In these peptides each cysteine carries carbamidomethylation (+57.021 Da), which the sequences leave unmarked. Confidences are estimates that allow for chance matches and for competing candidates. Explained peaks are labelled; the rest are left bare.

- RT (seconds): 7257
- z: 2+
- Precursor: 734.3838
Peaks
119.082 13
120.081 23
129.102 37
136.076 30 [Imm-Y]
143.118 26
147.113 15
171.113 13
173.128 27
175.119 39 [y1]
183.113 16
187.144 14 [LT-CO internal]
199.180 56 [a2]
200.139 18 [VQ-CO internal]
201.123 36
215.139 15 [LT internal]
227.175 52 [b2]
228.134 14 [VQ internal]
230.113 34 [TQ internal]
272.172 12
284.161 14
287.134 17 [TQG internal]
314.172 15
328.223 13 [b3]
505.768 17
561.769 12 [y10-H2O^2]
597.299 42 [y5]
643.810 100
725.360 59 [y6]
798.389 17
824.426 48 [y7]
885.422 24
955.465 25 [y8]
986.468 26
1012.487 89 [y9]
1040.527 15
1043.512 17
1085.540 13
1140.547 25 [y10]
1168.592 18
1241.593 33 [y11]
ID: LLTQGMVQGTTYR - very strong, 99%
Modified residues: none | Monoisotopic mass: 1466.7551 Da | Mass error: -1.4 ppm | Bonds covered: 8 of 12

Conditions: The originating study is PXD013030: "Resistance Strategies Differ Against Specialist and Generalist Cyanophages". Sample conditions: organism: Synechococcus; treatment: cyanophage infection. Enzymatic digestion was performed using trypsin. How were the spectra acquired? On Q Exactive, using HCD.